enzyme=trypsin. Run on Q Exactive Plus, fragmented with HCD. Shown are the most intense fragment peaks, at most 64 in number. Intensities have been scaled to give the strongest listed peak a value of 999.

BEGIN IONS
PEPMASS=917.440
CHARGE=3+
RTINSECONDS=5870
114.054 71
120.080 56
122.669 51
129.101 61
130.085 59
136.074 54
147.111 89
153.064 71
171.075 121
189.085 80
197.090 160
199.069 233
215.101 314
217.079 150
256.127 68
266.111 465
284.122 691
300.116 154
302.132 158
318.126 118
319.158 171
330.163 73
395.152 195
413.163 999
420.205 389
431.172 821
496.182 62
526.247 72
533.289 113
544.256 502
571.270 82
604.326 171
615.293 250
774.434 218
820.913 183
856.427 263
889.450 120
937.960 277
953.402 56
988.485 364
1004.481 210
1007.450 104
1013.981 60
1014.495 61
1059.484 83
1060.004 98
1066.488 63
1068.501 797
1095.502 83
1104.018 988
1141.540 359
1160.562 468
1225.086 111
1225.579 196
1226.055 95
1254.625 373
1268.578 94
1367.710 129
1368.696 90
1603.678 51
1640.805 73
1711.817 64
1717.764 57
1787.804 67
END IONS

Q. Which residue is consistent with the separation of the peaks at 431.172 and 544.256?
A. Gap of 113.084 observed, consistent with residue mass 113.084 for leucine or isoleucine (L/I).

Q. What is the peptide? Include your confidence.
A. [Acetyl]-ATSELAC[Carbamidomethyl]TYAC[Carbamidomethyl]LILHDDGIAITGDK, probability 99%

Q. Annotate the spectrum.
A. {"b1": 114.054, "y1-H2O": 129.101, "y1-NH3": 130.085, "Imm-Y": 136.074, "y1": 147.111, "internal TS-H2O": 171.075, "internal TS": 189.085, "b2-H2O": 197.090, "internal SE-H2O": 199.069, "b2": 215.101, "internal SE": 217.079, "b3-H2O": 284.122, "internal TSE-H2O": 300.116, "b3": 302.132, "internal TSE": 318.126, "y3": 319.158, "internal SEL": 330.163, "b4-H2O": 413.163, "y4": 420.205, "b4": 431.172, "internal AC[Carbamidomethyl]TY": 496.182, "b5-H2O": 526.247, "y5": 533.289, "b5": 544.256, "y11^2": 571.270, "y6": 604.326, "b6": 615.293, "y8": 774.434, "y15^2": 820.913, "y16^2": 856.427, "y9": 889.450, "y17^2": 937.960, "y18^2": 988.485, "y10": 1004.481, "y19-H2O^2": 1059.484, "y19^2": 1068.501, "y20-NH3^2": 1095.502, "y20^2": 1104.018, "y11": 1141.540, "y21^2": 1160.562, "y22^2": 1225.086, "y22^2 13C": 1225.579, "y12": 1254.625, "y13": 1367.710, "y15": 1640.805}

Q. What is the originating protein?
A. 60S acidic ribosomal protein P1 (Mp_3g02890, A0AAF6AWV4), residues 2 to 26.

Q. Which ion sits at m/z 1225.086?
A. m/z 1225.086 is y22^2: the last 22 residues (ELACTYACLILHDDGIAITGDK), charge 2+.